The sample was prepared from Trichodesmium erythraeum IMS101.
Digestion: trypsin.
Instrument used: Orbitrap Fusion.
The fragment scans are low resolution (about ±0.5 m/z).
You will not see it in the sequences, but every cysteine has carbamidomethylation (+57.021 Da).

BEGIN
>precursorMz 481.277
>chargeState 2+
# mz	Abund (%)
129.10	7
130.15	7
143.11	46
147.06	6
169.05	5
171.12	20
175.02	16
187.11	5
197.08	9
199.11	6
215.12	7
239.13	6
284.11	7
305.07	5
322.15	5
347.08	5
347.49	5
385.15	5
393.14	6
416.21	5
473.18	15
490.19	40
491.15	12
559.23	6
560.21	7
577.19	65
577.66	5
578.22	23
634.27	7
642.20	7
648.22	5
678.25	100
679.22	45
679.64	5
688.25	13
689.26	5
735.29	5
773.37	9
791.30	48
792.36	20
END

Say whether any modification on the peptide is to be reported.
No, none to report.

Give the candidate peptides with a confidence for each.
GLLTSPAFR, near certain

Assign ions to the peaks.
y1	175.02
y2	322.15
y3	393.14
y4	490.19
y5	577.19
y6	678.25
y7	791.30
b2	171.12
b3	284.11
b4	385.15
y2-NH3	305.07
y5-H2O	559.23
y5-NH3	560.21
y7-H2O	773.37
a2	143.11
y4 isotope	491.15
y6 isotope	679.22
y7 isotope	792.36

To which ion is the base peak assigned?
The ion y6 gives the peak at m/z 678.25; it corresponds to the last 6 residues (TSPAFR), charge 1+.